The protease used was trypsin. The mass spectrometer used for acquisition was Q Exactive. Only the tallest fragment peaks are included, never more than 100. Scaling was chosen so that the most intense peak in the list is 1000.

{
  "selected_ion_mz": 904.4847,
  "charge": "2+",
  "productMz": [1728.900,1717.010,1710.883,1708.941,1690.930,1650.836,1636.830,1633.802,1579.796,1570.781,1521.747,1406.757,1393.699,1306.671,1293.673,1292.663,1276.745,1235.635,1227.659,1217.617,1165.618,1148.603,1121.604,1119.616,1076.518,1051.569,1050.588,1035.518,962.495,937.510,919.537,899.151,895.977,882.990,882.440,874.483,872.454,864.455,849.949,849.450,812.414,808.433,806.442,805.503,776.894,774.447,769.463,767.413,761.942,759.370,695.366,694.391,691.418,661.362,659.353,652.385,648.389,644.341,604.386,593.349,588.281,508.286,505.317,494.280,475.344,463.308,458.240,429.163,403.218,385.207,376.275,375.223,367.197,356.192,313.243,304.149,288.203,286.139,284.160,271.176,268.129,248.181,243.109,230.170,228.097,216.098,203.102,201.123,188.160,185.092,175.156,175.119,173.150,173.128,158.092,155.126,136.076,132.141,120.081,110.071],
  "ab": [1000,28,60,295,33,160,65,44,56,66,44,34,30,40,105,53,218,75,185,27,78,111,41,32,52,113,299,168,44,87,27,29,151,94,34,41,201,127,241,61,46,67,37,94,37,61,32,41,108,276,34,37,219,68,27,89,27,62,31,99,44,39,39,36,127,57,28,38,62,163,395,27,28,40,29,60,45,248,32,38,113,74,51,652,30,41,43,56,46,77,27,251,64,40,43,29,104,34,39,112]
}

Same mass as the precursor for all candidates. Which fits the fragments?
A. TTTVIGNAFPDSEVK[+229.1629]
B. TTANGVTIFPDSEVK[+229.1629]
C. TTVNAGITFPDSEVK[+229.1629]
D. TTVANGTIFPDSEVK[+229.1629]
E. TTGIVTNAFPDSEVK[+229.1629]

Answer: A
Series b and y, matched ions: 11 for A, 6 for B, 7 for C, 7 for D and 8 for E.

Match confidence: almost certain, 99%
What each peak is:
cleaved tag: 230.170
y1: 376.275
b3-H2O: 286.139
y4: 691.418
b4-H2O: 385.207
p-NH3 2+: 895.977
y2: 475.344
b2-H2O: 185.092
y9: 1235.635
b4: 403.218
b3: 304.149
y10: 1292.663
b2: 203.102
y8: 1121.604
Imm-F: 120.081
y5: 806.442
y3: 604.386
a4: 375.223